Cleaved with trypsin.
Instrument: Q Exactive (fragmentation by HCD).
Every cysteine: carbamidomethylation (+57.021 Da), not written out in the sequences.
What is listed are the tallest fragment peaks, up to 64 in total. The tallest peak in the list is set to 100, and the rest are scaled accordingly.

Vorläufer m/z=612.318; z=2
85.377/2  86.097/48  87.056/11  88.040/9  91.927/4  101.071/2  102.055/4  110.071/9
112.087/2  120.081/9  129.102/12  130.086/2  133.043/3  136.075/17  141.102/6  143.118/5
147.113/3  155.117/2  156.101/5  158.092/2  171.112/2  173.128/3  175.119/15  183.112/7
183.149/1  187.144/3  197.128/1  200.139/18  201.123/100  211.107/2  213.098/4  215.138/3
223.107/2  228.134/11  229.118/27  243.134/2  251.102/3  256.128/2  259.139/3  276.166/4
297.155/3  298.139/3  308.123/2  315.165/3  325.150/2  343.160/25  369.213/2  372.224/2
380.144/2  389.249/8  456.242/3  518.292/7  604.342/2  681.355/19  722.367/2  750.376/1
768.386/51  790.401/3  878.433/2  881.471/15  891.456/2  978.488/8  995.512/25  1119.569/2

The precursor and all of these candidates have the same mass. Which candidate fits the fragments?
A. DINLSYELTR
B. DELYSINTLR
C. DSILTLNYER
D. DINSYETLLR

A

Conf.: very high
Labelled peaks:
ion	m/z
imm(L/I)	86.097
imm(N)	87.056
a1	88.040
imm(E)	102.055
imm(R-NH3)	112.087
imm(Y)	136.075
y1-NH3	158.092
y1	175.119
internal LT-CO	187.144
internal LT-H2O	197.128
internal IN-CO	200.139
a2	201.123
b2-H2O	211.107
internal LT	215.138
internal SY-CO	223.107
internal IN	228.134
b2	229.118
internal EL	243.134
internal SY	251.102
y2-NH3	259.139
y2	276.166
a3	315.165
b3-H2O	325.150
b3	343.160
y3-NH3	372.224
internal SYE	380.144
y3	389.249
b4	456.242
y4	518.292
y5	681.355
y6-H2O	750.376
y6	768.386
y7	881.471
y8-NH3	978.488
y8	995.512